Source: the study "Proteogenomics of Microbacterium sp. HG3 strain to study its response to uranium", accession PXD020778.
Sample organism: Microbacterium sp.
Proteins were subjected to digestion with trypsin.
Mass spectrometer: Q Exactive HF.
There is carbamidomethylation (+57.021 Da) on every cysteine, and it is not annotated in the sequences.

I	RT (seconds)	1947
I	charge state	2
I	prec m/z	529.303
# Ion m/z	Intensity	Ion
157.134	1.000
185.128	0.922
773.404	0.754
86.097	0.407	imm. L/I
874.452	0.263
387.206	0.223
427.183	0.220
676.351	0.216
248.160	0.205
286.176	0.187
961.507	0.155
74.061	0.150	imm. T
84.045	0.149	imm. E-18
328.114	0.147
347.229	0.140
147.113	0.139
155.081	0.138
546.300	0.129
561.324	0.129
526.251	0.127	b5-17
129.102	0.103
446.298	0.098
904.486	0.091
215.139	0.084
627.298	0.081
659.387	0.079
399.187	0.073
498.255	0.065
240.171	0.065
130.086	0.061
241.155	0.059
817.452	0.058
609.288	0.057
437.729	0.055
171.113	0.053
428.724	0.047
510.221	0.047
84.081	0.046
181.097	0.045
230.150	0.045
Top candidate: EAQTIAAVVR
Match probability: 60%
Alternatives: VGLRESPATK (15%)
Further peaks fit a co-eluting peptide: ALTPDDVVTK/2 at m/z 529.79, with 147.11 is y1 | 185.13 is b2 | 248.16 is y2 | 286.18 is b3 | 347.23 is y3 | 446.30 is y4 | 498.26 is b5 | 561.32 is y5 | 676.35 is y6 | 773.40 is y7 | 874.45 is y8